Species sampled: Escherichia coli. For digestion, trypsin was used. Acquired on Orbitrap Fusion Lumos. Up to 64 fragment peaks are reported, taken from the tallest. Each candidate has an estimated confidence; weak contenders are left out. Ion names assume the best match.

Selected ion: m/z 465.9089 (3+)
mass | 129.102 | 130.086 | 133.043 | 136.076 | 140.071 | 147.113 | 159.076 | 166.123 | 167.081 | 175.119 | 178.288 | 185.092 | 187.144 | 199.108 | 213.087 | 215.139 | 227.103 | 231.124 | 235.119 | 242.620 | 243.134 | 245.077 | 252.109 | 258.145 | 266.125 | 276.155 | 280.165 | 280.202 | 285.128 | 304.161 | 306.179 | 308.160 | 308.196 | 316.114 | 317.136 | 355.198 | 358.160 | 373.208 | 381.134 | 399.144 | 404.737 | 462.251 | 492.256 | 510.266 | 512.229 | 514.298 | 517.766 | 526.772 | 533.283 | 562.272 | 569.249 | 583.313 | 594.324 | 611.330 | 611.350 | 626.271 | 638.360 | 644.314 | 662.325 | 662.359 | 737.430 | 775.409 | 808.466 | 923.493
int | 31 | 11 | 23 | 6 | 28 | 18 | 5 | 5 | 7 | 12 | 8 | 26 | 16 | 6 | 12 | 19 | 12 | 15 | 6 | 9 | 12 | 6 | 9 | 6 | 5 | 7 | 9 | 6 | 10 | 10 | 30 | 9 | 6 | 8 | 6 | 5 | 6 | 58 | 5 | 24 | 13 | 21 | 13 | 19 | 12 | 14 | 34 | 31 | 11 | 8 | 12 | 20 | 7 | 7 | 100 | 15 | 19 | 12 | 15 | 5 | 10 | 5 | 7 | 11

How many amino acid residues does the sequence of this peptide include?
12 residues.

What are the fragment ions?
- 129.10: y1-H2O
- 130.09: y1-NH3
- 147.11: y1
- 213.09: b2-H2O
- 258.15: y2-H2O
- 276.16: y2
- 316.11: int EDA
- 355.20: y3-H2O
- 358.16: int LED
- 373.21: y3
- 404.74: y7^2
- 462.25: y8^2
- 492.26: y4-H2O
- 510.27: y4
- 517.77: y9-H2O^2
- 526.77: y9^2
- 583.31: y10^2
- 638.36: y5
- 737.43: y6
- 808.47: y7
- 923.49: y8

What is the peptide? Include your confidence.
* ETLEDAVKHPEK [near certain, 99%]

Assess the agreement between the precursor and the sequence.
Using the theoretical m/z of 465.9087, one obtains an error of +0.5 ppm.

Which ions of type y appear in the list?
y1, y2, y3, y4, y5, y6, y7, y8, y9 and y10.

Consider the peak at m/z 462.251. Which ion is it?
The peak at m/z 462.251 belongs to y8^2, i.e. the last 8 residues (DAVKHPEK), charge 2+.

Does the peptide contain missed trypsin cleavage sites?
Total missed: 1 (after K8).